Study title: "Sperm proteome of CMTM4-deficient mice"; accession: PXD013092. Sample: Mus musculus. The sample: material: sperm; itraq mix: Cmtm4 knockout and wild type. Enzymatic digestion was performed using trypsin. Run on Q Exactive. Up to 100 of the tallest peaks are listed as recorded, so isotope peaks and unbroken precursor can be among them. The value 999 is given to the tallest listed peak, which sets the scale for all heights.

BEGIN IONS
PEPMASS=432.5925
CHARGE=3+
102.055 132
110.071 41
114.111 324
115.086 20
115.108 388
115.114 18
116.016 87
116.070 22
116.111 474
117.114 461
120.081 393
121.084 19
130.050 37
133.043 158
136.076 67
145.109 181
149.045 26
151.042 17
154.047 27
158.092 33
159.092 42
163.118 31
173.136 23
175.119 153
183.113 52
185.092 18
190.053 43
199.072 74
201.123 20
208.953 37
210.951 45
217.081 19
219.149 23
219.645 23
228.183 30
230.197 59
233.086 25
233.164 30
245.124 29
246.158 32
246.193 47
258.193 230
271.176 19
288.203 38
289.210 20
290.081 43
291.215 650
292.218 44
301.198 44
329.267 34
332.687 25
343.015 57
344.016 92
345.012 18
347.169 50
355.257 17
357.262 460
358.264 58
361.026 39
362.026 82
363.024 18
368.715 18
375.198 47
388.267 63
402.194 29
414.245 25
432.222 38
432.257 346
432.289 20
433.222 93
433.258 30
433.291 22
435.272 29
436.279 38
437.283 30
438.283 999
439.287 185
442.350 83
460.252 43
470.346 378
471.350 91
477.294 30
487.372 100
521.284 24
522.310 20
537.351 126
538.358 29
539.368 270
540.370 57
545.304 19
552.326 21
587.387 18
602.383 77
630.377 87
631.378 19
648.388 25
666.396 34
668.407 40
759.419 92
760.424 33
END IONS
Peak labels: 291.215 -> y1 +K(itraq4), 438.283 -> y2 +F, 219.645 -> y2++, 537.351 -> y3 +V, 666.396 -> y4 +E, 258.193 -> b1 +(itraq4)-L, 357.262 -> b2 +V, 470.346 -> b3 +L, 630.377 -> b4 +C(cam), 759.419 -> b5 +E, 648.388 -> y4-H2O, 230.197 -> a1, 329.267 -> a2, 442.350 -> a3, 602.383 -> a4, 290.081 -> int(C(cam)E), 102.055 -> immonium E, 120.081 -> immonium F, 133.043 -> immonium C(cam), 145.109 -> whole tag, 114.111 -> tag reporter, 115.108 -> tag reporter, 115.114 -> tag reporter, 116.111 -> tag reporter, 117.114 -> tag reporter, 121.084 -> immonium F iso1, 292.218 -> y1 iso1, 358.264 -> b2 iso1, 439.287 -> y2 iso1, 471.350 -> b3 iso1, 538.358 -> y3 iso1, 631.378 -> b4 iso1, 760.424 -> b5 iso1
Match: (itraq4)-LVLC(cam)EVFK(itraq4), probability 0.99
Modifications: an iTRAQ 4-plex tag on the N-terminus, carbamidomethylation on C4 and an iTRAQ 4-plex tag on K8 | Monoisotopic mass: 1294.7563 Da | Precursor error: -0.5 ppm | Matched intensity: 67% | Bond coverage: 7 of 7 | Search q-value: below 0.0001 | Observed mass: 1294.756 Da | Order not fixed by the main ion series: none